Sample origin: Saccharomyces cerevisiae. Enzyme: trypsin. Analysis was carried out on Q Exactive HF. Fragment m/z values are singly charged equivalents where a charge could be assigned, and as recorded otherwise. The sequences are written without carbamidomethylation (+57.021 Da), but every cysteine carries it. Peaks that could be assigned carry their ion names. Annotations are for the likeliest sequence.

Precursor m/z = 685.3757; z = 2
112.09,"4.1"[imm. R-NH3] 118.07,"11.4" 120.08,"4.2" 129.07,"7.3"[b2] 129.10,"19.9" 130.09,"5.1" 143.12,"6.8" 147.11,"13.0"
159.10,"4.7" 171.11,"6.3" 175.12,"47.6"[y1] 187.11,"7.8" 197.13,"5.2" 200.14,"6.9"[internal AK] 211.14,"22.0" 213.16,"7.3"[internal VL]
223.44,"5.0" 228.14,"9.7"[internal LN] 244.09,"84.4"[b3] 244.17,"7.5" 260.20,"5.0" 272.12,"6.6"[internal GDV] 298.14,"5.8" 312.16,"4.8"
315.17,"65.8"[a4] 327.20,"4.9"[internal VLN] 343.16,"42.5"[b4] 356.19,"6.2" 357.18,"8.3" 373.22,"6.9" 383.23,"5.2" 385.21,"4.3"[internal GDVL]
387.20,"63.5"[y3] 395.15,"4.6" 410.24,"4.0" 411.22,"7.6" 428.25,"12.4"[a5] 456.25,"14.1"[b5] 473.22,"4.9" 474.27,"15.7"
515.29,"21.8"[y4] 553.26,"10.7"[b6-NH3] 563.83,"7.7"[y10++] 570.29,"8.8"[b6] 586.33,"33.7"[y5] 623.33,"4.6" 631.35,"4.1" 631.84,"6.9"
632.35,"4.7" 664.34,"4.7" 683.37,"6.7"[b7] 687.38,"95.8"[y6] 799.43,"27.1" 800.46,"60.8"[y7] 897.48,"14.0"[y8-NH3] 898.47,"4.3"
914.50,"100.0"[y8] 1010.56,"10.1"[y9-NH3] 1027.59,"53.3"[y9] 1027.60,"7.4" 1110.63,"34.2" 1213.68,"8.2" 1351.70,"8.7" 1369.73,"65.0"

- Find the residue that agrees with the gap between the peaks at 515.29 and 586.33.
  The gap is 71.04, which matches alanine (A), residue mass 71.04.

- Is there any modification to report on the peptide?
  No.

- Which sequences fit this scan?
  AGDVLNLTAKPDR, 99%

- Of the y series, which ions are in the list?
  y1, y3, y4, y5, y6, y7, y8, y9 and y10.

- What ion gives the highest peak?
  m/z 914.50: y8, the last 8 residues (NLTAKPDR), charge 1+.

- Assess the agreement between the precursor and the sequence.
  The calculated m/z equals 685.3753; accordingly, the error equals +0.5 ppm.

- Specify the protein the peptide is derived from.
  Bifunctional protein GAL10 (GAL10, P04397), residues 312 to 324.